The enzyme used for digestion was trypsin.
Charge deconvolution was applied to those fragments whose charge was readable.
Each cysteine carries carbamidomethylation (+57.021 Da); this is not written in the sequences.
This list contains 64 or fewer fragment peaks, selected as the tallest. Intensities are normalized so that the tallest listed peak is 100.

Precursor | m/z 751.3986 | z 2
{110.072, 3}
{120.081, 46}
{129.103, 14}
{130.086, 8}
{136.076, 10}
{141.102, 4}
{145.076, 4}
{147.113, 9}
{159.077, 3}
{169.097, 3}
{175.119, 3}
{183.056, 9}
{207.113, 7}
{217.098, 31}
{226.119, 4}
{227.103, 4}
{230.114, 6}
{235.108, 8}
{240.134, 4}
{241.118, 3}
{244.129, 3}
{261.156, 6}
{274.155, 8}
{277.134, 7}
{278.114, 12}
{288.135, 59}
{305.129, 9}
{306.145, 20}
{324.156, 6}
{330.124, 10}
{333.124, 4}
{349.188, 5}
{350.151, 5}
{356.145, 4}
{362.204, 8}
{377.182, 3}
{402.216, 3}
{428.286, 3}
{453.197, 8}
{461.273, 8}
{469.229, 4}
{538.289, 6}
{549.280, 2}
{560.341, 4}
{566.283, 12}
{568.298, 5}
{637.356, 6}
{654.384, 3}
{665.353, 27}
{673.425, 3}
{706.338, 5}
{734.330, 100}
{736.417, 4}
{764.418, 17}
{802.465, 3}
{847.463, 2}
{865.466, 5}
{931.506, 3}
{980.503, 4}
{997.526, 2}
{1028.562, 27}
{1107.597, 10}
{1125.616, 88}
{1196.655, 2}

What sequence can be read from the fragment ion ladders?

With m/z 751.3986 and charge 2+, the precursor has a neutral mass of 1500.783 Da.

y series, read from the C-terminus, beginning at water plus a proton (19.018):
y1 147.113: +128.095 = K
y2 261.156: +114.043 = N
y3 362.204: +101.048 = T
y4 461.273: +99.069 = V
y5 560.341: +99.068 = V
y6 673.425: +113.084 = L/I
y7 802.465: +129.040 = E
y8 931.506: +129.041 = E
y9 1028.562: +97.056 = P
y10 1125.616: +97.054 = P
y11 1196.655: +71.039 = A
Delta mass, final y ion to intact peptide (MH+): 305.13 = an unresolved gap

b ions read from the N-terminal end; the starting point is a proton (1.007):
b2 235.108: +234.101 = maybe A + Y, or F + S, or H + P; order not shown
b3 306.145: +71.037 = A
b4 377.182: +71.037 = A

Result: [234.101 Da]AAPPEELVVTNK, incomplete where a mass is shown. Leu and Ile weigh the same, so both are written L.

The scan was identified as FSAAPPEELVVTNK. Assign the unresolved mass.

234.101 Da is FS, whose residues add up to 234.100.
Calculated mass 1500.782 Da; observed 1500.783 Da.

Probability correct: 0.99
Matched peaks: 120.081 (imm. F), 129.103 (y1-H2O), 130.086 (y1-NH3), 141.102 (int. AP-CO), 147.113 (y1), 159.077 (int. SA), 169.097 (int. AP), 207.113 (a2), 217.098 (b2-H2O), 227.103 (int. PE), 230.114 (int. SAA), 235.108 (b2), 240.134 (int. AAP), 244.129 (y2-NH3), 261.156 (y2), 288.135 (b3-H2O), 306.145 (b3), 324.156 (int. PPE), 349.188 (a4), 356.145 (int. PEE), 362.204 (y3), 377.182 (b4), 453.197 (int. PPEE), 461.273 (y4), 469.229 (int. PEEL), 560.341 (y5), 566.283 (int. PPEEL), 568.298 (int. PEELV), 665.353 (int. PPEELV), 673.425 (y6), 802.465 (y7), 931.506 (y8), 1028.562 (y9), 1107.597 (y10-H2O), 1125.616 (y10), 1196.655 (y11)